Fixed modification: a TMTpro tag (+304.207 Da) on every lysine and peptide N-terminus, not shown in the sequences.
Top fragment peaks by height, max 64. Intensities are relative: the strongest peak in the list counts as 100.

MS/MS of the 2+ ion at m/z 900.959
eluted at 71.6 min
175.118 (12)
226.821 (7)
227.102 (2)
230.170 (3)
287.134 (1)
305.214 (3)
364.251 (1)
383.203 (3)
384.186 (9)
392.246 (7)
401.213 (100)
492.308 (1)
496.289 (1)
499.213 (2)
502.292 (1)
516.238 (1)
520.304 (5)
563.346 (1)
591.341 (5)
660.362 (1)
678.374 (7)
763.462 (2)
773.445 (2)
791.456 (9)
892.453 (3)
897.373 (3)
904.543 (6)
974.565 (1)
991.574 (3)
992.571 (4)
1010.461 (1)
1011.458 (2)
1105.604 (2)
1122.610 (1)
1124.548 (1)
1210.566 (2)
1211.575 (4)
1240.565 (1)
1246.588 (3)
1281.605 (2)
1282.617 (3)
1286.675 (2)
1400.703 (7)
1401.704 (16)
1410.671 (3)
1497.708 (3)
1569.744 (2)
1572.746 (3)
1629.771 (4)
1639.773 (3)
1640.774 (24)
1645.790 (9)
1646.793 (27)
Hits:
- SQASLLSMYDPER (99%)
Modified residues: only the fixed ones
Elemental formula: C71[13C]7H126N18[15N]2O26S
Matched intensity: 62%
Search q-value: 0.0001
Source protein: Molybdopterin oxidoreductase, iron-sulfur binding subunit (hmoA, Q6MML9)
Annotated peaks: 175.118: y1, 227.102: internal-PE, 287.134: y2-17, 305.214: whole tag, 364.251: a1, 383.203: y3-18, 384.186: y3-17, 392.246: b1, 401.213: y3, 492.308: a2, 499.213: y4-17, 502.292: b2-18, 516.238: y4, 520.304: b2, 563.346: a3, 591.341: b3, 660.362: b4-18, 678.374: b4, 763.462: a5, 773.445: b5-18, 791.456: b5, 892.453: precursor-17^2, 897.373: y7, 904.543: b6, 991.574: b7, 992.571: b7+i, 1010.461: y8, 1122.610: b8, 1210.566: y10, 1281.605: y11, 1400.703: b10

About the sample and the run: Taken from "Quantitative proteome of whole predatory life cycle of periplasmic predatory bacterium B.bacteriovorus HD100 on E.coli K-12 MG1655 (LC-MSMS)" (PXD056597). Sample organism: Bdellovibrio bacteriovorus HD100. Sample details: strain: HD100 and K-12 MG1655; material: cell pellet; genotype: wild type; medium: Ca/HEPES buffer. Digest: trypsin. The peptides were measured on Orbitrap Fusion Lumos.